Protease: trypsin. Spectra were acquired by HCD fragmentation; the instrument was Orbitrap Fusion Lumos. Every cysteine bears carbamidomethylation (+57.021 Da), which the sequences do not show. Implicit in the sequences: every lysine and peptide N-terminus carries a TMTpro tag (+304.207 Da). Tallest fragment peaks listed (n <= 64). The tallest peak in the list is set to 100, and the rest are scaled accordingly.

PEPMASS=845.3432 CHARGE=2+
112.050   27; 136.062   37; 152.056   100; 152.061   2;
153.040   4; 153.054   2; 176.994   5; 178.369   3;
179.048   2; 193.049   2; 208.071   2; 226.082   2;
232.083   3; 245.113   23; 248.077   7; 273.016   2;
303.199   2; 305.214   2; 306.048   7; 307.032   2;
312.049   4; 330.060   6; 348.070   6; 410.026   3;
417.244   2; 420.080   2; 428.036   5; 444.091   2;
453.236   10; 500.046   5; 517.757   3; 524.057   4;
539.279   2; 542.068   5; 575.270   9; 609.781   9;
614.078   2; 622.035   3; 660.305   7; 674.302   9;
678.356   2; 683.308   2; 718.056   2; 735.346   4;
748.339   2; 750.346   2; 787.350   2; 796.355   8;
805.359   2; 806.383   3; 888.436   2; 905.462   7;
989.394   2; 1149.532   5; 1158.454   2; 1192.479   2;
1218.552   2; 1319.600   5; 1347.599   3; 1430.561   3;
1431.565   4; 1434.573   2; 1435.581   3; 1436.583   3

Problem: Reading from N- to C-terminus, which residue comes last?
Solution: It is glutamate (E).

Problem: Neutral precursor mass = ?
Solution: 1688.672 Da, the result of (m/z minus 1.00728) times 2.

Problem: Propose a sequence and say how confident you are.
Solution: EREADEDS[+79.9663]EPE, 99%

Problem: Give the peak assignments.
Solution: {"y2": 245.113, "cleaved tag": 305.214, "b5++": 453.236, "b6++": 517.757, "b7++": 575.270, "b8-H3PO4++": 609.781, "b9-H3PO4++": 674.302, "p-H3PO4++": 796.355, "b5-NH3": 888.436, "b5": 905.462, "b7": 1149.532, "y10-H3PO4": 1158.454, "b8-H3PO4": 1218.552, "b9-H3PO4": 1347.599}

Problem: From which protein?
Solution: Ubiquitin carboxyl-terminal hydrolase 39 (Usp39, Q3TIX9), residues 74 to 84.